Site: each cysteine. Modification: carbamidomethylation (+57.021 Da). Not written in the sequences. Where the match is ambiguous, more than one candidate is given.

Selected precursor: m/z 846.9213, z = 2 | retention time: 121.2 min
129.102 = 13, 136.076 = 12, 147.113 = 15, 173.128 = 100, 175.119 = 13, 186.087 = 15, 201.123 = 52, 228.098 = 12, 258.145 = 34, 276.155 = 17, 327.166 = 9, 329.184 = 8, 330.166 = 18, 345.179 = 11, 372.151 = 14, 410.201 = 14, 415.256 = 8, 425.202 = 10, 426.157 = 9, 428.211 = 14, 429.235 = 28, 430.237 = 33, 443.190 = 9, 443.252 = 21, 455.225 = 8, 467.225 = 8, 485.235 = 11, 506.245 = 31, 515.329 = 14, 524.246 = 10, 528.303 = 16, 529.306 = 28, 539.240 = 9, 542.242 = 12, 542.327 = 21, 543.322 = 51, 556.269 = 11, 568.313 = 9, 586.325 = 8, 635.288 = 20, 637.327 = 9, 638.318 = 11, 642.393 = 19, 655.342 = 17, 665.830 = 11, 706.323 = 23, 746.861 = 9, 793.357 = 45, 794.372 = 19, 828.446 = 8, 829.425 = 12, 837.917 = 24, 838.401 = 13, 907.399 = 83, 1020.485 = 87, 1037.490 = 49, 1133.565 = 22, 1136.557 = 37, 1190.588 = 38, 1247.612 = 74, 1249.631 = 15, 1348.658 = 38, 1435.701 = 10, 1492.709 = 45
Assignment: SIGSTGGLLNSAETEEK
Estimated confidence: 99%
Modifications: none | Chemical formula: C69H117N19O30 | Monoisotopic mass: 1691.8214 Da | Matched intensity: 59% | Cleavages seen: 14 of 16
Annotated peaks: {"a2": 173.128, "y9": 1020.485, "y8": 907.399, "y12": 1247.612, "b2": 201.123, "y7": 793.357, "y15": 1492.709, "y13": 1348.658, "y11": 1190.588, "b3": 258.145, "y4": 506.245, "p-H2O++": 837.917, "y6": 706.323, "y10": 1133.565, "y5": 635.288, "y2": 276.155, "b8-H2O": 655.342, "y1": 147.113, "b5-H2O": 428.211, "y1-H2O": 129.102, "p-NH3++": 838.401, "b6-H2O": 485.235, "y13-H2O++": 665.830, "b4": 345.179, "y14": 1435.701, "b4-H2O": 327.166, "y15++": 746.861, "int(TGGL)": 329.184}

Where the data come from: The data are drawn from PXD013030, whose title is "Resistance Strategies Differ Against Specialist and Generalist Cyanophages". Sample details: organism: Synechococcus; treatment: cyanophage infection. Peptides were generated by digestion with trypsin. The measurements used Q Exactive as the mass spectrometer and HCD for fragmentation.